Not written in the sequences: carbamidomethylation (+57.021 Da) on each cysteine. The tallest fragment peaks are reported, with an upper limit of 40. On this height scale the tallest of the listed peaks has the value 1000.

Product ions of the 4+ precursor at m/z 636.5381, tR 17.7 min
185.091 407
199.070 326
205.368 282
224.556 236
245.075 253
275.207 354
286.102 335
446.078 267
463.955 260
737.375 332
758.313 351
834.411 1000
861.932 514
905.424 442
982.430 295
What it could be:
1) SSEM[Oxidation]EGPSGSSAKEDTLDEDTVKK	possible
Labelled peaks:
185.091 407 internal PS
199.070 326 ?
205.368 282 ?
224.556 236 ?
245.075 253 internal ED
275.207 354 y2
286.102 335 b3-H2O
446.078 267 ?
463.955 260 ?
737.375 332 y13-H2O^2
758.313 351 ?
834.411 1000 y7
861.932 514 y16^2
905.424 442 y17^2
982.430 295 ?

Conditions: The biological source of the sample is Phaeodactylum tricornutum. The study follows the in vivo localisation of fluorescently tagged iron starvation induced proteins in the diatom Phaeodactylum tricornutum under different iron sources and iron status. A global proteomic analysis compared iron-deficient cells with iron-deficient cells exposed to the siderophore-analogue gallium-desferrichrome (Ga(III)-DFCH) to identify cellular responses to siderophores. Sample details: material: cells. Digestion enzyme: trypsin. Instrument of acquisition: Q Exactive Plus.